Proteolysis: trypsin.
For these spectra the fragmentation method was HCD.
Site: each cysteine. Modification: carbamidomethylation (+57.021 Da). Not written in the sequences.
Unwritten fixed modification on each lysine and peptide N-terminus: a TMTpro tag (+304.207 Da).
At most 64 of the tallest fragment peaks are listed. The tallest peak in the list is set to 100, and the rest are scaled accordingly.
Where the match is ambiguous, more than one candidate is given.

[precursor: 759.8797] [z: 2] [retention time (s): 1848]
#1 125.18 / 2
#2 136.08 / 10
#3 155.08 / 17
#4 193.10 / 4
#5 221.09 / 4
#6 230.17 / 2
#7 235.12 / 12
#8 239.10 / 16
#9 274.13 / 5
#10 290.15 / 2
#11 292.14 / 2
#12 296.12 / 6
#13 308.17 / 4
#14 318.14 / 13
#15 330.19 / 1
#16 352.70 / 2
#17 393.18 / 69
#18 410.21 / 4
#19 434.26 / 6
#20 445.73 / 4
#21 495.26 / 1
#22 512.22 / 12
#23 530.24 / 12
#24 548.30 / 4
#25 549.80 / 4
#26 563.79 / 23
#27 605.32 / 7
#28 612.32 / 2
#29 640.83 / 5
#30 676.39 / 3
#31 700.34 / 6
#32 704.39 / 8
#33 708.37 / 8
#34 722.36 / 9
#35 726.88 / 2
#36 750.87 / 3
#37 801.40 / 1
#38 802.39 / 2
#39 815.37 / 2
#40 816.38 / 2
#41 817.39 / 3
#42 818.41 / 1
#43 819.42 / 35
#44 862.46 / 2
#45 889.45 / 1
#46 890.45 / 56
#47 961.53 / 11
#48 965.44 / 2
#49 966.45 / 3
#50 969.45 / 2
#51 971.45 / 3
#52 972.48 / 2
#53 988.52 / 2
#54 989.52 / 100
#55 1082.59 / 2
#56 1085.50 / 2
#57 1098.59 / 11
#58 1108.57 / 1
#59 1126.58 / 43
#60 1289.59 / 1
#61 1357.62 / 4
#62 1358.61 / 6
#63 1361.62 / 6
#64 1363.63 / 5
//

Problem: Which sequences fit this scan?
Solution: ENGVDAVHPGYG (confidence 99%)

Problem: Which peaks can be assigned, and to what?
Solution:
ion	m/z
imm(Y)	136.08
PG internal	155.08
y2-H2O	221.09
HP internal	235.12
y2	239.10
HPG internal	292.14
y3	296.12
AVH internal	308.17
PGY internal	318.14
y4	393.18
b1	434.26
y5	530.24
b2	548.30
b8++	563.79
b3	605.32
b9++	612.32
b10++	640.83
a4	676.39
y7	700.34
b4	704.39
b11++	722.36
precursor-H2O++	750.87
b5-H2O	801.40
b5-NH3	802.39
y8	815.37
b5	819.42
a6	862.46
b6	890.45
a7	961.53
y10	971.45
b7	989.52
y11	1085.50
a8	1098.59
b8-H2O	1108.57
b8	1126.58

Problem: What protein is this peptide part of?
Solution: Pyruvate carboxylase, mitochondrial (Pc, Q05920), residues 108 to 119 (not unique: other genes encoding it, 1).

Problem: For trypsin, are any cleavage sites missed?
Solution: No missed sites.

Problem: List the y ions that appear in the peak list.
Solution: y2, y3, y4, y5, y7, y8, y10 and y11.